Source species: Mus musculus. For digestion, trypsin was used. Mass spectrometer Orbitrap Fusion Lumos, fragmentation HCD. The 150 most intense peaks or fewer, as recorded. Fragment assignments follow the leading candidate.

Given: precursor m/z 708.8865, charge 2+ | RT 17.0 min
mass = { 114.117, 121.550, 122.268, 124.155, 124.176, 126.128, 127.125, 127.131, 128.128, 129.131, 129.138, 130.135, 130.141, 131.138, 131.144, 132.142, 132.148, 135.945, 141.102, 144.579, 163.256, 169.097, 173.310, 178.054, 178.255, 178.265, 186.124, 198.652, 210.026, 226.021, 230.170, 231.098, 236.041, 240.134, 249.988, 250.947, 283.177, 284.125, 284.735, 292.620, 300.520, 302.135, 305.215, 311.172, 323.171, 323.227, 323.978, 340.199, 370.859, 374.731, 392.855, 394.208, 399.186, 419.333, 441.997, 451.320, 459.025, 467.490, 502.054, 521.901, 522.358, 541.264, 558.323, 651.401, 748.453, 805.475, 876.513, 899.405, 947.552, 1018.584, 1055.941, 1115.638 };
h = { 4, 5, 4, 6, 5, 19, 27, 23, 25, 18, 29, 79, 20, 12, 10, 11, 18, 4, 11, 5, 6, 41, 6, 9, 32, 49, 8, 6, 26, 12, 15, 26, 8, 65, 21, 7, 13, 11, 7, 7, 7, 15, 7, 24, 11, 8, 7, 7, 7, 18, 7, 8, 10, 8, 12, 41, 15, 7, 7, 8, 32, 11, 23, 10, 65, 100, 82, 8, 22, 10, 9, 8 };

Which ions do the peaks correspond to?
{"126.128": "tag reporter", "127.125": "tag reporter", "127.131": "tag reporter", "128.128": "tag reporter", "129.131": "tag reporter", "129.138": "tag reporter", "130.135": "tag reporter", "130.141": "tag reporter", "131.138": "tag reporter", "131.144": "tag reporter", "132.142": "tag reporter", "132.148": "tag reporter", "141.102": "internal AP-CO", "169.097": "internal AP", "231.098": "b2", "240.134": "internal APA", "284.125": "b3-H2O", "302.135": "b3", "305.215": "whole tag", "311.172": "internal APAA", "399.186": "b4", "451.320": "y1", "522.358": "y2", "541.264": "b6", "558.323": "y9++", "651.401": "y3", "748.453": "y4", "805.475": "y5", "876.513": "y6", "947.552": "y7", "1018.584": "y8", "1115.638": "y9"}

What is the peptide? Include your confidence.
* TEAPAAAGPEAK[TMTpro] [confident]

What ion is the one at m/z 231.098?
m/z 231.098 represents b2, namely the first 2 residues (TE), charge 1+.

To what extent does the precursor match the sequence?
m/z calculated: 708.8863. Resulting error: +0.2 ppm.

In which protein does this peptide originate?
Brain acid soluble protein 1 (Basp1, Q91XV3), residues 148 to 159.